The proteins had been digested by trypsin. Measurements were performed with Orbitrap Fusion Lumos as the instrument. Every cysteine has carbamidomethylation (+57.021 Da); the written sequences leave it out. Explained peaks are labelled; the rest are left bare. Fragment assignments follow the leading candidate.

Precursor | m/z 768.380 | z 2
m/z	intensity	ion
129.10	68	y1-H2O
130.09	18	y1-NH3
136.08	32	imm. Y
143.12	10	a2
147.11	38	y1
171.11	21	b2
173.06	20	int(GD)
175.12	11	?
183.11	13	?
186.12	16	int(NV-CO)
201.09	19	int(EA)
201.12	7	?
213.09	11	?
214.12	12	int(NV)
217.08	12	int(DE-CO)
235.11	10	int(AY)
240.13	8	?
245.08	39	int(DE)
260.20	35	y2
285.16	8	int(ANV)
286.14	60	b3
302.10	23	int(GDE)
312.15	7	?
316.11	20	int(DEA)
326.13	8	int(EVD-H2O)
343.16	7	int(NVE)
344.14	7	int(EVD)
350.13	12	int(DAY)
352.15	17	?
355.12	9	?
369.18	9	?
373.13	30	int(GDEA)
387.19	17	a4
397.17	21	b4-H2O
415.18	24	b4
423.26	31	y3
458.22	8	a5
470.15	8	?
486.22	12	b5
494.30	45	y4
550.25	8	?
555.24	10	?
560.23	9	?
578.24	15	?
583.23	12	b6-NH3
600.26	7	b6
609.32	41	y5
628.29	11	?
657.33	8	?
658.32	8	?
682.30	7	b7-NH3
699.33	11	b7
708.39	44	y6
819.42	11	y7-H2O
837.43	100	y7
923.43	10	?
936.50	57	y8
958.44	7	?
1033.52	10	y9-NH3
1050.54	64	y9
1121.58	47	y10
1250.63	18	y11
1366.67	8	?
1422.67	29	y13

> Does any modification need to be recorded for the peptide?
No modification to report.

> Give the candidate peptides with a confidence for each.
IGDEANVEVDAYLK
Confidence: 99%
Other contenders: none

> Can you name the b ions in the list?
b2, b3, b4, b5, b6 and b7.

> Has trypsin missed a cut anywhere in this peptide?
No site was missed.

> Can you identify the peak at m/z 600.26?
The signal at m/z 600.26 is annotated b6: the first 6 residues (IGDEAN), charge 1+.

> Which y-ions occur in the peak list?
y1, y2, y3, y4, y5, y6, y7, y8, y9, y10, y11 and y13.